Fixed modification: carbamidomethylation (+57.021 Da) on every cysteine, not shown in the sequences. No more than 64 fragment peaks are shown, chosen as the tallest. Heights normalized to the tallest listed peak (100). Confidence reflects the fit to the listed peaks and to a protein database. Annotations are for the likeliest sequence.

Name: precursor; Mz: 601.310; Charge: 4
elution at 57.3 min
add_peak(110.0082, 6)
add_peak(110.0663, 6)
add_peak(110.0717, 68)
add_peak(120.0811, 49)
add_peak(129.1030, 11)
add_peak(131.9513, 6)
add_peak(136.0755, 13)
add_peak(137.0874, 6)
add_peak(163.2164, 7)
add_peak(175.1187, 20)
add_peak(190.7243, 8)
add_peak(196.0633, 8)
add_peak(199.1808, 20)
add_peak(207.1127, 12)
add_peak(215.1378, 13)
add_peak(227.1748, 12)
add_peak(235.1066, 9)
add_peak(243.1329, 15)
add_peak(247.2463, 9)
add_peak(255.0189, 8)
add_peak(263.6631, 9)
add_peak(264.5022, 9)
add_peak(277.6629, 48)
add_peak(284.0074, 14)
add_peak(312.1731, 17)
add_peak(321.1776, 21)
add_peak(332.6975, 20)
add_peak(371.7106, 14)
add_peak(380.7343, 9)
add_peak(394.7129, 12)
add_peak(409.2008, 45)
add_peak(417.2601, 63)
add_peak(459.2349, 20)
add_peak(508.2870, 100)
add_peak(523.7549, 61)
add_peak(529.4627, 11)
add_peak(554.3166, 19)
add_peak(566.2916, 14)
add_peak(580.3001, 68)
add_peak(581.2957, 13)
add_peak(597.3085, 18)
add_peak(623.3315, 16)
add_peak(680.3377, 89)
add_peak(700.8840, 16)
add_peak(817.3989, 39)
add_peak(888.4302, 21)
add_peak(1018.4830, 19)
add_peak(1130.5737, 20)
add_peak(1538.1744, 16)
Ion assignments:
175.1187	y1 +R
508.2870	y4 +YGL
680.3377	y6 +GD
817.3989	y7 +H
409.2008	y7++
888.4302	y8 +A
417.2601	b3 +RLF
554.3166	b4 +H
277.6629	b4++
321.1776	b5++ +S
394.7129	b6++ +F
459.2349	b7++ +E
523.7549	b8++ +E
580.3001	b9++ +L
312.1731	b5-H2O++
199.1808	internal-LL-CO
207.1127	internal-SF-CO
215.1378	internal-EL-CO
227.1748	internal-LL
235.1066	internal-SF
243.1329	internal-EL
110.0717	H immonium
120.0811	F immonium
136.0755	Y immonium
Candidates:
- RLFHSFEELLLEAHGDYGLR (prob. 99%)
PTMs: none
Calculated mass: 2401.2179 Da
Bond coverage: 12 of 19
Species: Homo sapiens

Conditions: The biological source of the sample is Homo sapiens. Fragmentation: HCD.